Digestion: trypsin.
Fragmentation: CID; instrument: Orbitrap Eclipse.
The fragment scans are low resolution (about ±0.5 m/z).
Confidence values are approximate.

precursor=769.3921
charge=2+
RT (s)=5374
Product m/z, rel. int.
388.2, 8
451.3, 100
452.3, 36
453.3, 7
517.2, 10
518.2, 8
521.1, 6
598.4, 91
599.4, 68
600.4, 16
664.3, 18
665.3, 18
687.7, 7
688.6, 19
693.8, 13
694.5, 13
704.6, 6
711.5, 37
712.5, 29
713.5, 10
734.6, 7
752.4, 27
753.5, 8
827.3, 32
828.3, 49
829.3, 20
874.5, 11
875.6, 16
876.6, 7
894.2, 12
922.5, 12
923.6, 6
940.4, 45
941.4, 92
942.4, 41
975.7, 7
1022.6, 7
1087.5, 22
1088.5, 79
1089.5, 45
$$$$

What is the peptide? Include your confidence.
(+42.01)-SEEEFYLFK(+304.21), 99%

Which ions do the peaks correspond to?
388.2 = b3, 451.3 = y1, 452.3 = y1 isotope, 517.2 = b4, 598.4 = y2, 664.3 = b5, 694.5 = y3-NH3, 711.5 = y3, 827.3 = b6, 874.5 = y4, 940.4 = b7, 1087.5 = b8